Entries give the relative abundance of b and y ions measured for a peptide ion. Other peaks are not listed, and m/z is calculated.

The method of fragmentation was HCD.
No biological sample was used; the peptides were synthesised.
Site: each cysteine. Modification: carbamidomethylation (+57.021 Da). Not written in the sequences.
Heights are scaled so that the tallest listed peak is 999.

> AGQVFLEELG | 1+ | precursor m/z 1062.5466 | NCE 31
1. (874.430;290) <b8>
2. (745.388;260) <b7>
3. (616.345;350) <b6>
4. (560.293;110) <y5>
5. (503.261;569) <b5>
6. (356.193;629) <b4>
7. (257.124;999) <b3>
8. (129.066;80) <b2>

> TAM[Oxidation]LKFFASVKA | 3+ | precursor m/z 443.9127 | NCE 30
1. (897.519;110) <y8>
2. (769.424;270) <y7>
3. (708.375;170) <b6>
4. (622.356;240) <y6>
5. (614.842;280) <y11^2>
6. (579.323;460) <y10^2>
7. (561.307;80) <b5>
8. (505.805;120) <y9^2>
9. (475.287;539) <y5>
10. (449.263;110) <y8^2>
11. (433.212;100) <b4>
12. (404.250;470) <y4>
13. (385.216;140) <y7^2>
14. (320.127;230) <b3>
15. (317.218;160) <y3>
16. (311.682;50) <y6^2>
17. (218.150;999) <y2>
18. (173.092;559) <b2>
19. (159.113;60) <y3^2>

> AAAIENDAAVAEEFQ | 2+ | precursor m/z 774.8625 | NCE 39
1. (926.458;10) <b10>
2. (827.389;50) <b9>
3. (756.352;50) <b8>
4. (685.315;60) <b7>
5. (623.267;20) <y5>
6. (570.288;10) <b6>
7. (552.230;10) <y4>
8. (327.203;60) <b4>
9. (294.145;450) <y2>
10. (214.119;270) <b3>
11. (147.076;999) <y1>
12. (143.081;150) <b2>

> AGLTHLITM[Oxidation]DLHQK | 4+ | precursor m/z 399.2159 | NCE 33
1. (1114.593;80) <y9>
2. (1001.508;120) <y8>
3. (888.424;280) <y7>
4. (787.377;210) <y6>
5. (676.853;60) <y11^2>
6. (640.341;639) <y5>
7. (626.329;130) <y10^2>
8. (593.341;80) <b6>
9. (557.800;70) <y9^2>
10. (525.314;500) <y4>
11. (501.258;70) <y8^2>
12. (489.266;50) <y12^3>
13. (480.257;70) <b5>
14. (451.571;100) <y11^3>
15. (444.716;260) <y7^2>
16. (417.889;160) <y10^3>
17. (412.230;999) <y3>
18. (394.192;110) <y6^2>
19. (320.674;70) <y5^2>
20. (275.171;440) <y2>
21. (263.161;390) <y4^2>
22. (242.150;30) <b3>
23. (206.619;210) <y3^2>
24. (147.113;300) <y1>
25. (129.066;380) <b2>

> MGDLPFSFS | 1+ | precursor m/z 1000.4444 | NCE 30
1. (895.402;30) <b8>
2. (748.333;50) <b7>
3. (697.356;60) <y6>
4. (661.301;50) <b6>
5. (584.271;999) <y5>
6. (514.233;130) <b5>
7. (487.219;70) <y4>
8. (417.180;140) <b4>
9. (340.150;90) <y3>
10. (304.096;679) <b3>
11. (253.118;60) <y2>
12. (189.069;20) <b2>

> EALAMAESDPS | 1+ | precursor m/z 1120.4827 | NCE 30
1. (918.387;73) <b9>
2. (803.360;42) <b8>
3. (716.328;198) <b7>
4. (587.286;406) <b6>
5. (516.249;593) <b5>
6. (405.162;31) <y4>
7. (385.208;999) <b4>
8. (318.130;114) <y3>
9. (314.171;770) <b3>
10. (203.103;905) <y2>
11. (201.087;677) <b2>

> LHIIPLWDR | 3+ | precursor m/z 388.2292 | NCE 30
1. (686.362;50) <y5>
2. (589.309;200) <y4>
3. (574.371;90) <b5>
4. (477.318;639) <b4>
5. (476.225;999) <y3>
6. (364.234;849) <b3>
7. (290.146;200) <y2>
8. (251.150;410) <b2>
9. (175.119;509) <y1>

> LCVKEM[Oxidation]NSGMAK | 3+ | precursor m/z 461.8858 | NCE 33
1. (1110.528;20) <y10>
2. (1035.460;20) <b9>
3. (1011.460;272) <y9>
4. (978.438;20) <b8>
5. (883.365;565) <y8>
6. (754.322;161) <y7>
7. (635.783;999) <y11^2>
8. (619.272;50) <b11^2>
9. (607.287;212) <y6>
10. (555.768;878) <y10^2>
11. (518.234;40) <b9^2>
12. (506.234;898) <y9^2>
13. (493.244;303) <y5>
14. (406.212;323) <y4>
15. (373.190;50) <b3>
16. (349.190;151) <y3>
17. (274.122;444) <b2>
18. (251.146;50) <b4^2>
19. (218.150;555) <y2>
20. (147.113;686) <y1>

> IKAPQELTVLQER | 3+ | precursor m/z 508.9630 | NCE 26
1. (987.547;40) <y8>
2. (980.578;100) <b9>
3. (881.509;120) <b8>
4. (858.504;90) <y7>
5. (780.461;100) <b7>
6. (745.420;819) <y6>
7. (706.399;100) <y12^2>
8. (667.377;310) <b6>
9. (644.373;569) <y5>
10. (642.351;100) <y11^2>
11. (606.833;70) <y10^2>
12. (545.304;999) <y4>
13. (538.335;50) <b5>
14. (490.792;30) <b9^2>
15. (441.258;110) <b8^2>
16. (432.220;400) <y3>
17. (429.756;30) <y7^2>
18. (390.734;90) <b7^2>
19. (373.214;60) <y6^2>
20. (334.192;90) <b6^2>
21. (322.690;70) <y5^2>
22. (313.223;30) <b3>
23. (304.162;80) <y2>
24. (273.156;90) <y4^2>
25. (269.671;20) <b5^2>
26. (242.186;110) <b2>
27. (216.614;20) <y3^2>
28. (175.119;60) <y1>